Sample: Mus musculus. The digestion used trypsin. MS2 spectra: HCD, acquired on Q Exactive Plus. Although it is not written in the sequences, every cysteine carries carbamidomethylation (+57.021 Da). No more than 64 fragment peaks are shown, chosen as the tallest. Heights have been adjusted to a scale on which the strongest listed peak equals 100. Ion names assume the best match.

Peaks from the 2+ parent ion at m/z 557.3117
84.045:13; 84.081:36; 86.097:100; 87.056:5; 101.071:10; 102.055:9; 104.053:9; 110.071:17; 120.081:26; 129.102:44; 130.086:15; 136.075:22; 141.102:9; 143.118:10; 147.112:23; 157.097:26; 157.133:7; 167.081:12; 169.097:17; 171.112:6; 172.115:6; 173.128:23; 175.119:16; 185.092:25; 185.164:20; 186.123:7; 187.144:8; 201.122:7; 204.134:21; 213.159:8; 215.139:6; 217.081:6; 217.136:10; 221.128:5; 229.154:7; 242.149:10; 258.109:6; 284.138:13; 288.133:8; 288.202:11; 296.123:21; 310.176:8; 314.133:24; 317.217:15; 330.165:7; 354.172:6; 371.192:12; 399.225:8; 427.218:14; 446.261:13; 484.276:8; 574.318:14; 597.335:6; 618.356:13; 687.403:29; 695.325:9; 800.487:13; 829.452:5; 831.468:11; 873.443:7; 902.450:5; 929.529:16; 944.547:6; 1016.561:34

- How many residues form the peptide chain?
  Length: 10 residues.

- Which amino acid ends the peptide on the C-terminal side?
  Lysine, i.e. K.

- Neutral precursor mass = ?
  Computed: 1112.609 Da. Method: (m/z − 1.00728) × 2.

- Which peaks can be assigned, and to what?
  147.11 y(1)
204.13 y(2)
317.22 y(3)
446.26 y(4)
574.32 y(5)
687.40 y(6)
800.49 y(7)
929.53 y(8)
1016.56 y(9)
185.09 b(2)
314.13 b(3)
427.22 b(4)
129.10 y(1)-H2O
130.09 y(1)-NH3
186.12 y(2)-H2O
167.08 b(2)-H2O
296.12 b(3)-H2O
157.10 a(2)
399.23 a(4)
143.12 internal-LG-CO
171.11 internal-LG
217.08 internal-SE
242.15 internal-LQ
258.11 internal-QE
330.17 internal-SEI
371.19 internal-LQE
484.28 internal-EILQ
84.05 imm. E-H2O
84.08 imm. K-NH3
86.10 imm. L/I
101.07 imm. Q
102.06 imm. E

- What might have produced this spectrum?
  PSEILQELGK
How sure: very high, 99%

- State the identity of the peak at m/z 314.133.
  mz=314.133; ion=b(3); description=the first 3 residues (PSE), charge 1+

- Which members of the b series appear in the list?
  b2, b3 and b4.

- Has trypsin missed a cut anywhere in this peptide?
  No.

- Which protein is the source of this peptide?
  Glutaminase kidney isoform, mitochondrial (Gls, D3Z7P3), residues 76 to 85.